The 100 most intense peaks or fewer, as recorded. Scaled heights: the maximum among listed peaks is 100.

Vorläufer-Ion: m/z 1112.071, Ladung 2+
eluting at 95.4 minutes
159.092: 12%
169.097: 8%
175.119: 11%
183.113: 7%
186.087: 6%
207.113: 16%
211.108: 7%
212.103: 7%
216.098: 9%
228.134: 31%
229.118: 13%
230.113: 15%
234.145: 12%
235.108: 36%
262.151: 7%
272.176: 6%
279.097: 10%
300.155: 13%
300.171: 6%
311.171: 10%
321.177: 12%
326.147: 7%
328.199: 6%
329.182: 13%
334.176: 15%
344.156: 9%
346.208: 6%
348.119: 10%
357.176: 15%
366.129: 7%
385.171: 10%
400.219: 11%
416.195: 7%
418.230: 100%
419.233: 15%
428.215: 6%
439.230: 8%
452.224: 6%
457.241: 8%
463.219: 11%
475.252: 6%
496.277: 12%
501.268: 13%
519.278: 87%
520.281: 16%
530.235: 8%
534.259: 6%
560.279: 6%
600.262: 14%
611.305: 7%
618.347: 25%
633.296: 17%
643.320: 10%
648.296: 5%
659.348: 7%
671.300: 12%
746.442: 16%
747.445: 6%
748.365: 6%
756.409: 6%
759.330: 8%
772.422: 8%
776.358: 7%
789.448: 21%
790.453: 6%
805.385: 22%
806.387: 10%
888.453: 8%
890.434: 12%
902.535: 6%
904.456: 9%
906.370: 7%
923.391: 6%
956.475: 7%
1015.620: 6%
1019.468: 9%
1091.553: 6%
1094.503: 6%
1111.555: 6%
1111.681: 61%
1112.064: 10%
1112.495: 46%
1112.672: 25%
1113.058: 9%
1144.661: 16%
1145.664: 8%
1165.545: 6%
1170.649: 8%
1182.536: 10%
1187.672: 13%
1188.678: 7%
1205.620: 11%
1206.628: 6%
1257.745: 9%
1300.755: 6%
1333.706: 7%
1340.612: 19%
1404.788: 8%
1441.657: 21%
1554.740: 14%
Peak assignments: y2 = 234.145; y3 = 321.177; y4 = 418.230; y5 = 519.278; y6 = 618.347; y7 = 789.448; y8 = 902.535; y9 = 1015.620; y11 = 1187.672; y12 = 1300.755; b2 = 235.108; b3 = 334.176; b4 = 463.219; b5 = 534.259; b6 = 648.296; b7 = 776.358; b8 = 923.391; y4-H2O = 400.219; y5-H2O = 501.268; y7-NH3 = 772.422; y11-NH3 = 1170.649; b7-NH3 = 759.330; b8-NH3 = 906.370; a2 = 207.113; a7 = 748.365; prec++ = 1112.064; internal AN = 186.087; internal VE-H2O = 211.108; internal VE = 229.118; internal VEA = 300.155; y4 isotope = 419.233; y5 isotope = 520.281; y7 isotope = 790.453; y11 isotope = 1188.678
Putative peptide: AYVEANQM[Oxidation]LGDLIK[Carbamyl]VTPSSK
Conf.: 90%
Other candidates: none close
Intensity explained: 42%
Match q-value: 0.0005
Source protein: Pyruvate carboxylase, mitochondrial (PC, P11498)
Protein positions: 893-912
Precursor neutral mass: 2222.127 Da

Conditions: The biological material was derived from Homo sapiens. The digest was prepared with trypsin. Instrument: Q Exactive HF, HCD.